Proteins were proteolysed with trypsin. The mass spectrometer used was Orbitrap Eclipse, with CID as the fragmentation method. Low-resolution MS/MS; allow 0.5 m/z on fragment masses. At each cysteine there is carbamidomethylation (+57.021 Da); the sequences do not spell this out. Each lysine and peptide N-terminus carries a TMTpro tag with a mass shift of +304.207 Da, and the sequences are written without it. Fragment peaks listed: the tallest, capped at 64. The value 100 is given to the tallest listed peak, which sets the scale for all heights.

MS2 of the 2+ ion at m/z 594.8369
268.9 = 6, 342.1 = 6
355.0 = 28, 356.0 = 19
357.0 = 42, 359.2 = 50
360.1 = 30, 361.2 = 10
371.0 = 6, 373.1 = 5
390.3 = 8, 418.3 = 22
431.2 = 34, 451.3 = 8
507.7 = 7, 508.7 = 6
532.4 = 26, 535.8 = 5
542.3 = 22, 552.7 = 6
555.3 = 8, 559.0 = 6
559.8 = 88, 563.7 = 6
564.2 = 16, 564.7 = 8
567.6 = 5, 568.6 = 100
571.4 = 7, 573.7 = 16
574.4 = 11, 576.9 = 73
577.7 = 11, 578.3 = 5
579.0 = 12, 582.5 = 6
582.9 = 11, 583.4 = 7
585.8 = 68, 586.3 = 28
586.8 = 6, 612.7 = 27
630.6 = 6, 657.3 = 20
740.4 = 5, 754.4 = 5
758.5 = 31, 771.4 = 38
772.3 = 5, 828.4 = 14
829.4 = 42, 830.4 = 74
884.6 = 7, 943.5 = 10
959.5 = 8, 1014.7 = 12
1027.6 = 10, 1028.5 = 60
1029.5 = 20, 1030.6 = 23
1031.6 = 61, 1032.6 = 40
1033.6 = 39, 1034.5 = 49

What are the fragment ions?
y4 431.2
y6 657.3
y7 771.4
b1 418.3
b2 532.4
b4 758.5
b5 829.4
b6 943.5
y3-H2O 342.1
y5-H2O 542.3
y7-NH3 754.4
b4-H2O 740.4
a1 390.3
prec-H2O++ 585.8
y7 isotope 772.3

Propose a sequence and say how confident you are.
LNPEANAR
P(correct): 0.99

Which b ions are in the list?
b1, b2, b4, b5 and b6.

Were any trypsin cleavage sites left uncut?
Missed cleavages: none.

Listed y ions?
y4, y6 and y7.

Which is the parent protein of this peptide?
OmpA-like domain-containing protein (KY5_5146, A0A291QFB2), residues 109 to 116.